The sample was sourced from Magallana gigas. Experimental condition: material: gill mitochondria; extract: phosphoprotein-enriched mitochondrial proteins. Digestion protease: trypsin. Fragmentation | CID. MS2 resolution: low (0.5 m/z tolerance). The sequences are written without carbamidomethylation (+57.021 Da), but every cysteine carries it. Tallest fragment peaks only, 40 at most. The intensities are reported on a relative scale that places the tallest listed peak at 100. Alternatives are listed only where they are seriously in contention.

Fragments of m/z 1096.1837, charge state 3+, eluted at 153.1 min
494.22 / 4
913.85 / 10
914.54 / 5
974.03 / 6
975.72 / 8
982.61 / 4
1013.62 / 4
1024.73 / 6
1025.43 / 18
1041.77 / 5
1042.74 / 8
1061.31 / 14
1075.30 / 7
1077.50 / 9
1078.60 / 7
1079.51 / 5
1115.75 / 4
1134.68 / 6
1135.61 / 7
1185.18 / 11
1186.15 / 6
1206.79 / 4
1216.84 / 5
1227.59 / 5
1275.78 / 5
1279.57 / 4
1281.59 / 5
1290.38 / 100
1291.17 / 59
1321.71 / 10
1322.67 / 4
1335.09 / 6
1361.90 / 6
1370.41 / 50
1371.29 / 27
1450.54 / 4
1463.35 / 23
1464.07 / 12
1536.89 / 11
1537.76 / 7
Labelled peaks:
1013.62  y17^2
1134.68  y20^2 +NAG
1185.18  y21^2 +T
1290.38  y23^2 +PI
1370.41  y24^2 +C
913.85  y24^3
1463.35  y25^2 +W
975.72  y25^3
1536.89  y26^2 +F
1077.50  y19^2 or b19-18^2
Hits:
1. TLFWCPITNAGSEGYLEMTPEEELKWGK, 0.90
Modifications: only the fixed ones
Molecular formula: C149H220N34O46S2
Mass error: -2.1 ppm
Intensity explained: 46%
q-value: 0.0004